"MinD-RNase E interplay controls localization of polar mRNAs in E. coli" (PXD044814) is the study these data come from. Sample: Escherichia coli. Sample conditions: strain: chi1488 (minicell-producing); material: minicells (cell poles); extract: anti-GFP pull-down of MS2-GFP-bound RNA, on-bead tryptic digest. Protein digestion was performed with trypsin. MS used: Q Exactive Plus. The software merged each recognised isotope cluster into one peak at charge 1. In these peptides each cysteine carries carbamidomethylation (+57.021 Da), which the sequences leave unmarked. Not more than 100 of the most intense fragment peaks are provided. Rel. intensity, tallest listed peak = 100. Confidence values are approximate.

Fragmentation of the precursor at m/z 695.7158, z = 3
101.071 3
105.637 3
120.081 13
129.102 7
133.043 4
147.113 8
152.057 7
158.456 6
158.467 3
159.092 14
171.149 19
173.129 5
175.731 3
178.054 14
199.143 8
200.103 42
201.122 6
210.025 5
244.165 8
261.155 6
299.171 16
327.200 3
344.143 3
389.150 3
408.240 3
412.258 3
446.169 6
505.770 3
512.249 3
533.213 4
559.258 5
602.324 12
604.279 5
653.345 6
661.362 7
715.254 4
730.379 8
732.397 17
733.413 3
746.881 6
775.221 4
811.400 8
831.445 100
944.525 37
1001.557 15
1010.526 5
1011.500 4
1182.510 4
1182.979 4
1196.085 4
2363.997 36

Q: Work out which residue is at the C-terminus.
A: That is lysine (K).

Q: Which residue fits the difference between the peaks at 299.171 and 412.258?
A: It works out to 113.087, which fits leucine or isoleucine (L/I) (residue mass 113.084).

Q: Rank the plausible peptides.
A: {"AQVINTNSLSLITQNNINK": "high, 99%"}

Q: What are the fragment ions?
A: 101.071 = imm(Q), 129.102 = y1-18, 147.113 = y1, 173.129 = SL-28 internal, 200.103 = b2, 201.122 = SL internal, 261.155 = y2, 299.171 = b3, 327.200 = VIN internal, 412.258 = b4, 602.324 = y5, 730.379 = y6, 811.400 = b8-17, 944.525 = y8, 1010.526 = b10-18, 1011.500 = b10-17

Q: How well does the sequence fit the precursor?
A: With a calculated m/z of 695.7148, the error comes to +1.4 ppm.

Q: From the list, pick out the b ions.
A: b2, b3 and b4.

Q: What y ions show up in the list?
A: y1, y2, y5, y6 and y8.

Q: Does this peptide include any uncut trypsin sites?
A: No.